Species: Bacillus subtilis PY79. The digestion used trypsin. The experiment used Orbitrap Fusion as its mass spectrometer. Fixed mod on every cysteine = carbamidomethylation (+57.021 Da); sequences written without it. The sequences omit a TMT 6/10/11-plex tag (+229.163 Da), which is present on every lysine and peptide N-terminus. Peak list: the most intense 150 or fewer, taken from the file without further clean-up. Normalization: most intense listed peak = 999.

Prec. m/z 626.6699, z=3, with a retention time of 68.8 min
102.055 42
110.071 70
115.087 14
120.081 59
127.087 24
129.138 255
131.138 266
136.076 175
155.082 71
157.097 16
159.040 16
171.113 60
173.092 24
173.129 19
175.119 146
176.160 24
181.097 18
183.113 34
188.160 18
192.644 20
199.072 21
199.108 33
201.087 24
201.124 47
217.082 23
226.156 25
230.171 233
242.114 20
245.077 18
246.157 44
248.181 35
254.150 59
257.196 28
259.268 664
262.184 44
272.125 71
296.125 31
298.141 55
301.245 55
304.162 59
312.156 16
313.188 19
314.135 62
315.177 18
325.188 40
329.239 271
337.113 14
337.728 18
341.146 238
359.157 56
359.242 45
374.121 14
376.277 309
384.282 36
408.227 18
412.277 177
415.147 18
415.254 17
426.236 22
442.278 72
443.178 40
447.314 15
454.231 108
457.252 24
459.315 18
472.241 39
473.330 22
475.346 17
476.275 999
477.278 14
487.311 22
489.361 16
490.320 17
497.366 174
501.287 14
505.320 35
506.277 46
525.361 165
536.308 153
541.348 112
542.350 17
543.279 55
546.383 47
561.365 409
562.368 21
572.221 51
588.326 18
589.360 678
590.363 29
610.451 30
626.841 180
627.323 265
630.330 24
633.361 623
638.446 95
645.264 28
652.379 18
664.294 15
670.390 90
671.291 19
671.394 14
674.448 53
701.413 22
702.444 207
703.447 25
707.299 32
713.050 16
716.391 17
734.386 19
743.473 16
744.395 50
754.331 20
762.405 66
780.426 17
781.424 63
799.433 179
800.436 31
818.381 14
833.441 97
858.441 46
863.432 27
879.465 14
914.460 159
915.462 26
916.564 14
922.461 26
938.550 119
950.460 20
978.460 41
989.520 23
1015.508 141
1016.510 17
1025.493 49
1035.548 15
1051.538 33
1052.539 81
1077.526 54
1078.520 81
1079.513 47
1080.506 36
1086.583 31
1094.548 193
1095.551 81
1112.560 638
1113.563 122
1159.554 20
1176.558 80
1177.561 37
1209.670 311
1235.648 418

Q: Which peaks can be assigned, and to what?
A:
m/z 175.119: y1
m/z 246.157: y2
m/z 359.242: y3
m/z 506.277: y4
m/z 734.386: y6
m/z 863.432: y7
m/z 978.460: y8
m/z 1176.558: y10
m/z 329.239: b1
m/z 476.275: b2
m/z 589.360: b3
m/z 702.444: b4
m/z 442.278: y4-CH4SO
m/z 541.348: y5-CH4SO
m/z 670.390: y6-CH4SO
m/z 799.433: y7-CH4SO
m/z 914.460: y8-CH4SO
m/z 1015.508: y9-CH4SO
m/z 1112.560: y10-CH4SO
m/z 412.277: b2-CH4SO
m/z 525.361: b3-CH4SO
m/z 638.446: b4-CH4SO
m/z 301.245: a1
m/z 561.365: a3
m/z 674.448: a4
m/z 296.125: int. PTD-H2O
m/z 314.135: int. PTD
m/z 374.121: int. DEE
m/z 443.178: int. PTDE
m/z 572.221: int. PTDEE
m/z 671.291: int. PTDEEV
m/z 102.055: imm E
m/z 230.171: cleaved tag
m/z 129.138: reporter
m/z 131.138: reporter
m/z 477.278: b2 M+1
m/z 542.350: y5-CH4SO M+1
m/z 562.368: a3 M+1
m/z 590.363: b3 M+1
m/z 671.394: y6-CH4SO M+1
m/z 703.447: b4 M+1
m/z 800.436: y7-CH4SO M+1
m/z 915.462: y8-CH4SO M+1
m/z 1016.510: y9-CH4SO M+1
m/z 1113.563: y10-CH4SO M+1
m/z 1177.561: y10 M+1

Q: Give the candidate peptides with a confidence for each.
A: VM(ox)IIPTDEEVM(ox)IAR (confident, 99%)

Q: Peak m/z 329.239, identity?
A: The ion at m/z 329.239 is b1, corresponding to the first residue (V), charge 1+.

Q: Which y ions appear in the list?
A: y1, y2, y3, y4, y6, y7, y8 and y10.

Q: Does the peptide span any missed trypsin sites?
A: No site was missed.

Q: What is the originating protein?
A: Acetate kinase (ackA, P37877), residues 375 to 388.